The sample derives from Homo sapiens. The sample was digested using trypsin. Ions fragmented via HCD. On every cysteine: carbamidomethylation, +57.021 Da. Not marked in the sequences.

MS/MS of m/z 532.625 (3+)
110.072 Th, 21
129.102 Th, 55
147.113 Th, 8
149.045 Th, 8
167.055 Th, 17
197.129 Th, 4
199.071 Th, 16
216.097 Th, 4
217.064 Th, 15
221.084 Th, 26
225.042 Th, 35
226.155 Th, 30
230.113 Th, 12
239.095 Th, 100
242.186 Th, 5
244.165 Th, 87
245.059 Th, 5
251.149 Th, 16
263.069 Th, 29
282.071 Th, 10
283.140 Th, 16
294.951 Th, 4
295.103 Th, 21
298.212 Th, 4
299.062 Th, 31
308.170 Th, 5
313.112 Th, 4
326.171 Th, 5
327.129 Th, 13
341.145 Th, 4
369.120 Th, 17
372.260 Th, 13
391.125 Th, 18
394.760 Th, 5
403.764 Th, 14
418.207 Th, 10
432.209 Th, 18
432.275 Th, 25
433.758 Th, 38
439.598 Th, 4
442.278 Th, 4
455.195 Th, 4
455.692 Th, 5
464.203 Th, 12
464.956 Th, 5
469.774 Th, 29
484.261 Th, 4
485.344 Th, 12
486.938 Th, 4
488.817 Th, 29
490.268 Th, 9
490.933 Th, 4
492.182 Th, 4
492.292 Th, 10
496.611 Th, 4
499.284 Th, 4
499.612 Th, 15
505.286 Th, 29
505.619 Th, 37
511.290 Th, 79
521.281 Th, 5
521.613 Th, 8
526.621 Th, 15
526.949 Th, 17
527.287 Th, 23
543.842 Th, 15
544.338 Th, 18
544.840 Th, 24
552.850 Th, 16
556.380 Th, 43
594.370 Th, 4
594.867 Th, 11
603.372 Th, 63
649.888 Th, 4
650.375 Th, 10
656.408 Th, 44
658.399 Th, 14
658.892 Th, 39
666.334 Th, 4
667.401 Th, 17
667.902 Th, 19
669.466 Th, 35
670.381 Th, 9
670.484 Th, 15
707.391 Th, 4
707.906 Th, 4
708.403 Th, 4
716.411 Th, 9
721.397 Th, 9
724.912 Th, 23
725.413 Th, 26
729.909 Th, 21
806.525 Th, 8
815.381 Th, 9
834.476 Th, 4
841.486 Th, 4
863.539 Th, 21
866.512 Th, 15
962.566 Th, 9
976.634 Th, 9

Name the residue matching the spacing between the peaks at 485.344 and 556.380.
That is a gap of 71.036, so it matches alanine (A) (residue mass 71.037).

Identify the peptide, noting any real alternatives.
* M[Oxidation]DQTQLGHLALKPK (prob. 0.99)

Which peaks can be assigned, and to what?
110.072 [Imm-H] | 129.102 [y1-H2O] | 147.113 [y1] | 199.071 [b2-CH4SO] | 226.155 [y2-H2O] | 244.165 [y2] | 245.059 [b2-H2O] | 263.069 [b2] | 298.212 [int. LAL] | 308.170 [int. LGH] | 327.129 [b3-CH4SO] | 372.260 [y3] | 391.125 [b3] | 403.764 [y7++] | 432.275 [y8++] | 455.195 [b8-H2O++] | 455.692 [b8-NH3++] | 464.203 [b8++] | 485.344 [y4] | 488.817 [y9++] | 492.182 [b4] | 511.290 [p-CH4SO+++] | 526.621 [p-H2O+++] | 526.949 [p-NH3+++] | 527.287 [p-NH3+++ 13C] | 544.338 [y10-NH3++] | 544.840 [y10-NH3++ 13C] | 552.850 [y10++] | 556.380 [y5] | 594.370 [y11-H2O++] | 603.372 [y11++] | 658.399 [y12-H2O++] | 658.892 [y12-NH3++] | 667.401 [y12++] | 667.902 [y12++ 13C] | 669.466 [y6] | 724.912 [y13++] | 725.413 [y13++ 13C] | 806.525 [y7] | 863.539 [y8] | 976.634 [y9]

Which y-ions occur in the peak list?
y1, y2, y3, y4, y5, y6, y7, y8, y9, y10, y11, y12 and y13.

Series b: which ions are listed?
b2, b3, b4 and b8.

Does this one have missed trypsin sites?
The peptide contains none.

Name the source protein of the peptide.
Circadian-associated transcriptional repressor (CIART, Q8N365), residues 232 to 245.